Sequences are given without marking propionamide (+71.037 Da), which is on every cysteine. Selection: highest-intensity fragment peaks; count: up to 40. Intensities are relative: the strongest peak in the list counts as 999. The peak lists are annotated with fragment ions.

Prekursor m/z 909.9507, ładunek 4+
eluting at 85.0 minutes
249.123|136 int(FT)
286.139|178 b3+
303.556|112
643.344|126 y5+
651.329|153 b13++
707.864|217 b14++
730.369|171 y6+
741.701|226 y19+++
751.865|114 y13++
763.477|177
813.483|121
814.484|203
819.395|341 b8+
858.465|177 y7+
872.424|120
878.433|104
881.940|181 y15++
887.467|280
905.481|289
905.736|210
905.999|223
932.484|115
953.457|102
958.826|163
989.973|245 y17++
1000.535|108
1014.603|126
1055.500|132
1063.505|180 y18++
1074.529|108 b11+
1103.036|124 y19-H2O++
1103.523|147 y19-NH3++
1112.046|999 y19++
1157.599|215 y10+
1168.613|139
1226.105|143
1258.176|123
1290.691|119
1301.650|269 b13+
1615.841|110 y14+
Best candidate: DGIEPGHIPGTINIPFTDFLTEDGLEKSPEEIR (prob. 0.90)
Molecular formula: C162H250N40O55
Precursor error: -7.1 ppm
Bond coverage: 14 of 32
Order not shown by the fragments: D1-I3, E4-I8, P9-T11, I12-N13, T17-D18, T21-D23, G24-E26, P29-R33

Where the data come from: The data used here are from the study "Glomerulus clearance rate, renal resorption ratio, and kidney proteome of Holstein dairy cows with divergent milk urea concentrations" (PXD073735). Sample organism: Bos taurus. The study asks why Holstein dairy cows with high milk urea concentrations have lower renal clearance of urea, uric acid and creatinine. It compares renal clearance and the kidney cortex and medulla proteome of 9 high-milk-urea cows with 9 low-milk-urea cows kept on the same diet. Sample details: strain: German Holstein; material: kidney cortex and medulla; medium: total mixed ration, 15% crude protein. The protease here was trypsin. The measurements were made on Q Exactive HF.